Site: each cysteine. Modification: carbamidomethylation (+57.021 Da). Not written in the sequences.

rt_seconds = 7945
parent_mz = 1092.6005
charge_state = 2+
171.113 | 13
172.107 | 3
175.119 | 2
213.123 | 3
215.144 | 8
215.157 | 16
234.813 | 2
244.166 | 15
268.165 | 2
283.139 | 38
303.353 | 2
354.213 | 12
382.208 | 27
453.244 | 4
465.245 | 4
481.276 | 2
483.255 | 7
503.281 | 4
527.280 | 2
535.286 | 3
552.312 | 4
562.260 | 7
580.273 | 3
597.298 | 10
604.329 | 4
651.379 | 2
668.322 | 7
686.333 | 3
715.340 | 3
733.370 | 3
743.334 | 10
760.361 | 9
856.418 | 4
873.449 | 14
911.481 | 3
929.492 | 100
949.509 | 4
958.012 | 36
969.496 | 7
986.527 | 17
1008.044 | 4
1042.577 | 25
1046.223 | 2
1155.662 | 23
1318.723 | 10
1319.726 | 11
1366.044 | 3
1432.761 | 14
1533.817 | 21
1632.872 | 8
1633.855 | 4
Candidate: none found
Observed mass: 2183.186 Da

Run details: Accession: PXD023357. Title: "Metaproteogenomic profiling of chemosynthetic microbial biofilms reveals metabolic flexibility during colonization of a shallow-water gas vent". Conditions of this sample: organism: microbial mat metagenome (Epsilon- and Gammaproteobacteria); material: filamentous microbial biofilm; setting: shallow-water marine gas vent, about 3 m depth; extract: total protein, Laemmli buffer and urea, in-gel trypsin digest; method: label-free nanoLC-MS/MS, C18, Q Exactive HF, data-dependent acquisition. Protease used: trypsin.